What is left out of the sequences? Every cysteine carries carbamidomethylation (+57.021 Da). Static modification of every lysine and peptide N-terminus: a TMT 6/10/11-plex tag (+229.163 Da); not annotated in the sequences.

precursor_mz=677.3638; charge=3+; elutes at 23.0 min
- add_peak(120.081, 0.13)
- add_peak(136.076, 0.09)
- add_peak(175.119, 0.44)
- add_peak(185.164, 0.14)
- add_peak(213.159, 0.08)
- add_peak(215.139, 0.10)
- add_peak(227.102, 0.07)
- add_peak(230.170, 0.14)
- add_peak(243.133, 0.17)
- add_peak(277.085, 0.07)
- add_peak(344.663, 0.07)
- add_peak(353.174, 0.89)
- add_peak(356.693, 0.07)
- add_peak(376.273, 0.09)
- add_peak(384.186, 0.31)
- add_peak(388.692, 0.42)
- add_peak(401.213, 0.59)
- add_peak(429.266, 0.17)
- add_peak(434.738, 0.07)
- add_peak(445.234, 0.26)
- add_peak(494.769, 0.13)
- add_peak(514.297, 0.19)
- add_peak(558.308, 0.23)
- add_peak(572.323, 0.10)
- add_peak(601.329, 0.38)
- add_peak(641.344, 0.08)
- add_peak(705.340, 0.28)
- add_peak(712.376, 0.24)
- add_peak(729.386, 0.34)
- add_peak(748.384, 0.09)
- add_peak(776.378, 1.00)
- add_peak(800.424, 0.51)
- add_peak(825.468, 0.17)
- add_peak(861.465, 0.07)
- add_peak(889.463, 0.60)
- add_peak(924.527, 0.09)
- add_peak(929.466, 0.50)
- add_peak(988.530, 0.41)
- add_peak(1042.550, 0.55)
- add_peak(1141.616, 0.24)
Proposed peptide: AQEM(+15.99)ALVIEAQSLPER
Posterior probability: 99%
Chemical formula: C84[13C]4H149N22[15N]O29S; Calculated mass: 2029.0717 Da
Peak labels: 175.12 = y1 | 185.16 = int. LV-CO | 213.16 = int. LV | 215.14 = int. IE-CO | 227.10 = int. PE | 230.17 = intact tag | 243.13 = int. IE | 277.09 = int. EM(+15.99) | 384.19 = y3-NH3 | 401.21 = y3 | 429.27 = b2 | 514.30 = y4 | 558.31 = b3 | 601.33 = y5 | 641.34 = b4-CH4SO | 705.34 = b4 | 712.38 = b5-CH4SO | 729.39 = y6 | 748.38 = a5 | 776.38 = b5 | 800.42 = y7 | 825.47 = b6-CH4SO | 861.47 = a6 | 889.46 = b6 | 924.53 = b7-CH4SO | 929.47 = y8 | 988.53 = b7 | 1042.55 = y9 | 1141.62 = y10

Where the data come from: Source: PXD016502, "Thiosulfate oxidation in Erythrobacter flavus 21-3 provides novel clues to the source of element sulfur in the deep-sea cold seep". The origin of the sample is Qipengyuania flava. Digestion was done with trypsin. Spectra were recorded on Q Exactive Plus using HCD fragmentation.